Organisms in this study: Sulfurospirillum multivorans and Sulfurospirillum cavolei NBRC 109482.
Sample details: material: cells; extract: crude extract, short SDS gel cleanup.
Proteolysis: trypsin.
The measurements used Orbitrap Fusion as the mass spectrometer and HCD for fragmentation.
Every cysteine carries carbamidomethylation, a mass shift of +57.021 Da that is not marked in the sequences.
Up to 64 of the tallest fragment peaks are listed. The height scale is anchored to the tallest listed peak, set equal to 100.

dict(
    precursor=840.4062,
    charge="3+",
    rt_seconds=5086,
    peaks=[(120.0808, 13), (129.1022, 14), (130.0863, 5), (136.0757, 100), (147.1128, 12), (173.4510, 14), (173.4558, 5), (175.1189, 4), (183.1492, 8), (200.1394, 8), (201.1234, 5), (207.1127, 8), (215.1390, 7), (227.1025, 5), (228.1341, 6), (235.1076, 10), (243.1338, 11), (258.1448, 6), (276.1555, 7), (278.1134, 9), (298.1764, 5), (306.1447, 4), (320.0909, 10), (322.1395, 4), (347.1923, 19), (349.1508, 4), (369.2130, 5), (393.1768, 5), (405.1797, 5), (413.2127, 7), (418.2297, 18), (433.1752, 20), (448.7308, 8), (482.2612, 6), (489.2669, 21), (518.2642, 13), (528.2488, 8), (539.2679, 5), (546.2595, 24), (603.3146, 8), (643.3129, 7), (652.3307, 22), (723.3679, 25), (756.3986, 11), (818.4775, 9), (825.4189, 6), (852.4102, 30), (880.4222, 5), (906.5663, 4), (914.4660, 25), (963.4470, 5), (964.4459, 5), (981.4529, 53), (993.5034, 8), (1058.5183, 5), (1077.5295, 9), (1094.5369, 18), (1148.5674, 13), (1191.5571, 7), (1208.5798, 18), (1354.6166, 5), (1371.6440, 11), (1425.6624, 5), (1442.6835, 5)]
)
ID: IGM(ox)DLPISAYAYNLEEAYAAAEK
Confidence: 99%
Theoretical neutral mass: 2518.1938 Da | Precursor mass error: +1.2 ppm | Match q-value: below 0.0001 | Source protein: Carbamoyl phosphate synthase large chain (carB, A0AA86E1A4) | Taxon: Sulfurospirillum multivorans | Measured neutral mass: 2518.197 Da | Residues the ladder does not order: I1-D4, S8-A9
Peak annotations: 129.1022 y1-H2O; 130.0863 y1-NH3; 136.0757 imm(Y); 147.1128 y1; 200.1394 internal NL-CO; 201.1234 internal IS; 207.1127 internal AY-CO; 215.1390 internal LE-CO; 228.1341 internal NL; 235.1076 internal AY; 243.1338 internal LE; 258.1448 y2-H2O; 276.1555 y2; 278.1134 internal YN; 298.1764 internal PIS; 306.1447 internal AYA; 320.0909 internal GM(ox)D; 322.1395 internal SAY; 347.1923 y3; 349.1508 internal AYN; 369.2130 internal PISA; 393.1768 internal SAYA; 405.1797 a4; 418.2297 y4; 433.1752 b4; 482.2612 b5-CH4SO; 489.2669 y5; 518.2642 a5; 528.2488 b5-H2O; 546.2595 b5; 603.3146 internal PISAYA; 643.3129 b6; 652.3307 y6; 723.3679 y7; 756.3986 b7; 825.4189 b8-H2O; 852.4102 y8; 914.4660 b9; 963.4470 y9-H2O; 964.4459 y9-H2O isotope; 981.4529 y9; 1077.5295 b10; 1094.5369 y10; 1148.5674 b11; 1191.5571 y11-NH3; 1208.5798 y11; 1354.6166 y12-NH3; 1371.6440 y12; 1425.6624 b13; 1442.6835 y13